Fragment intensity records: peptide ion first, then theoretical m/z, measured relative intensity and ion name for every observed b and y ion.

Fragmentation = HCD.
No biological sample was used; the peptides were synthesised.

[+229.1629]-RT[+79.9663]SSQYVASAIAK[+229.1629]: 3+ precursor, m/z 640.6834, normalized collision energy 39
193.639 2 b1 2+
280.702 1 y3 2+
284.146 12 b2 2+
327.662 3 b3 2+
371.178 4 b4 2+
376.276 58 y1
386.271 3 b1
435.208 33 b5 2+
447.313 100 y2
516.739 42 b6 2+
560.397 40 y3
566.273 20 b7 2+
567.285 2 b2
601.792 10 b8 2+
631.434 22 y4
633.866 1 y10 2+
645.308 2 b9 2+
680.827 1 b10 2+
718.466 30 y5
741.349 1 b4
789.503 30 y6
869.408 4 b5
888.572 5 y7
1032.471 4 b6
1051.635 3 y8
1179.693 1 y9

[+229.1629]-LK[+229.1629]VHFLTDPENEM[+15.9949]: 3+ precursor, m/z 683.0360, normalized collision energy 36
166.053 31 y1
295.096 3 y2
343.254 2 b1
350.760 2 b2 2+
400.294 4 b3 2+
409.139 3 y3
468.823 31 b4 2+
542.358 31 b5 2+
598.900 24 b6 2+
635.234 2 y5
649.423 9 b7 2+
700.512 4 b2
706.937 100 b8 2+
755.463 3 b9 2+
799.581 3 b3
819.985 9 b10 2+
877.006 3 b11 2+
936.639 3 b4
941.527 2 b12 2+
1083.708 1 b5
1412.867 2 b8

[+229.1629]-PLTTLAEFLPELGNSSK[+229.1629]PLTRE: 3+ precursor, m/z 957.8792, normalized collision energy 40
440.307 20 b2
541.355 21 b3
615.346 23 y5
642.402 46 b4
659.370 7 y10 2+
715.912 17 y11 2+
755.486 53 b5
780.433 6 y12 2+
826.524 48 b6
828.960 39 y13 2+
885.502 6 y14 2+
955.566 100 b7
1102.635 40 b8
1146.668 10 y8
1215.719 15 b9
1260.711 6 y9
1317.732 21 y10
1430.816 10 y11
1656.912 34 y13

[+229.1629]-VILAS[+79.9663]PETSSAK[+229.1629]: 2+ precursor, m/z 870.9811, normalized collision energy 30
329.239 75 b1
376.276 49 y1
442.323 68 b2
447.313 10 y2
534.345 10 y3
555.407 57 b3
621.377 19 y4
626.444 32 b4
722.425 22 y5
851.467 5 y6
948.520 100 y7
1186.555 7 y9
1299.640 7 y10
1412.724 4 y11

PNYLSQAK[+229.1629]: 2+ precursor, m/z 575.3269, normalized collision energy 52
212.103 100 b2
375.166 9 b3
376.276 20 y1
447.313 16 y2
575.371 3 y3
662.403 7 y4
775.488 1 y5

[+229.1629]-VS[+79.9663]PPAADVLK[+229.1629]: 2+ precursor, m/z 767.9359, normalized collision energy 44
329.239 80 b1
376.276 100 y1
471.795 2 y7 2+
489.360 51 y2
496.237 3 b2
520.321 6 y8 2+
588.428 40 y3
703.455 11 y4
774.492 12 y5
845.529 6 y6
942.582 15 y7
1039.635 13 y8

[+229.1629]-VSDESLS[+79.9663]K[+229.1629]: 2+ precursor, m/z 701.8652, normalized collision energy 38
329.239 62 b1
376.276 64 y1
531.298 100 b3
660.340 39 b4
747.372 30 b5
860.456 10 b6

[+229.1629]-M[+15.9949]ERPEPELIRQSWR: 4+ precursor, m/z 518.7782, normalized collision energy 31
175.119 29 y1
331.678 14 b3 2+
444.726 29 b5 2+
479.783 43 y7 2+
557.774 57 b7 2+
576.289 14 y4
592.830 100 y9 2+
614.316 29 b8 2+
633.331 14 b13 3+
705.878 57 y11 2+

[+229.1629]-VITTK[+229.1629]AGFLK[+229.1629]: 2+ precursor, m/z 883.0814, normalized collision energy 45
329.239 100 b1
376.276 61 y1
442.323 45 b2
489.360 15 y2
543.370 26 b3
636.428 7 y3
644.418 14 b4
693.450 13 y4
764.487 15 y5
1001.676 18 b5
1129.734 6 b7

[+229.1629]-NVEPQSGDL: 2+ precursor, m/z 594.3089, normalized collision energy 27
132.102 7 y1
247.129 13 y2
304.150 3 y3
344.213 2 b1
391.182 8 y4
443.282 10 b2
572.324 100 b3
616.294 16 y6
669.377 5 b4
797.435 32 b5
884.468 10 b6
941.489 6 b7
1056.516 11 b8

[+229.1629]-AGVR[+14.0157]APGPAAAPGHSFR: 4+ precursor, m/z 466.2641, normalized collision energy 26
273.643 16 y4 2+
302.154 2 y5 2+
314.211 1 b4 2+
322.187 2 y2
349.729 1 b5 2+
350.680 81 y6 2+
386.198 9 y7 2+
388.868 1 y12 3+
409.219 14 y3
426.766 23 b7 2+
485.279 3 b14 3+
510.811 42 b9 2+
514.290 2 b15 3+
546.330 95 b10 2+
581.848 100 b11 2+
603.300 19 y5
658.885 18 b13 2+
700.353 46 y6
771.390 3 y7
842.427 1 y8

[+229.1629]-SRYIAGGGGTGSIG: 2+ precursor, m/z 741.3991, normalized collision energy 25
189.123 6 y2
276.155 2 y3
333.177 1 y4
473.303 2 b2
496.280 2 b8 2+
548.267 2 y7
575.314 8 b10 2+
603.825 12 b11 2+
647.341 83 b12 2+
662.310 2 y9
703.883 100 b13 2+
733.348 3 y10
749.451 6 b4
820.488 5 b5
877.509 2 b6
991.552 2 b8
1048.574 3 b9
1149.621 3 b10
1206.643 3 b11
1293.675 7 b12

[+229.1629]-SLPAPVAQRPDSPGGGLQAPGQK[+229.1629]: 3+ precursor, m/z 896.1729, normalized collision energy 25
430.286 25 b2
681.391 100 b11 2+
1129.116 50 y21 2+
1325.737 25 y12